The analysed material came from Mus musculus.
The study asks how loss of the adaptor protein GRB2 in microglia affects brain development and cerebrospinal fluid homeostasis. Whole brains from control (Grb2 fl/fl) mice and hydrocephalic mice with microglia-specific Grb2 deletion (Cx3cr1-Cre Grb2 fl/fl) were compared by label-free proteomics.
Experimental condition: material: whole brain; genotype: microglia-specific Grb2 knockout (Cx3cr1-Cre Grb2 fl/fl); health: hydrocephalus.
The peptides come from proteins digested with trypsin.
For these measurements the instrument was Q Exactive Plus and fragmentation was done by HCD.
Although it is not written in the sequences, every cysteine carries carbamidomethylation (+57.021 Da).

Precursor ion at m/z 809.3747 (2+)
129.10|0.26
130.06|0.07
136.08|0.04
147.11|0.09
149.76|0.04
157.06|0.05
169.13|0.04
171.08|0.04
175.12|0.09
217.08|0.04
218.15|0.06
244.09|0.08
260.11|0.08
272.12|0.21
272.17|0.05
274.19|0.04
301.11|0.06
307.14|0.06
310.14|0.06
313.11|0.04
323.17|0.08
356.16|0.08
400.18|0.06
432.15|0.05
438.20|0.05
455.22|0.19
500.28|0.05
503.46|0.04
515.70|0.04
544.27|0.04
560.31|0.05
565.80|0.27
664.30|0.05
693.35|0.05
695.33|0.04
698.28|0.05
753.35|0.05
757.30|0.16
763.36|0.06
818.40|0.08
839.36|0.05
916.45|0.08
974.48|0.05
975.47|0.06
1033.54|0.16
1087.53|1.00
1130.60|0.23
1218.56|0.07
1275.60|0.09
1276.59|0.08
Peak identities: 147.11 (y1); 218.15 (y2); 560.31 (y5); 818.40 (y7); 974.48 (y9); 1087.53 (y10); 544.27 (y10^2); 1218.56 (y11); 1275.60 (y12); 272.12 (b3); 400.18 (b5); 129.10 (a2); 171.08 (int(P[Oxidation]G)); 244.09 (int(EN)); 260.11 (int(AGM)); 301.11 (int(GDAG))
Sequences that fit:
1. VGDAGMP[Oxidation]GVEENDLAK (high)
Formula: C66H108N18O27S
Calculated mass: 1616.7352 Da
Error: -0.2 ppm
Matched intensity: 48%
Protein's organism: Mus musculus
Neutral mass: 1616.735 Da
Order not shown by the fragments: V1-D3, G8-V9, N12-L14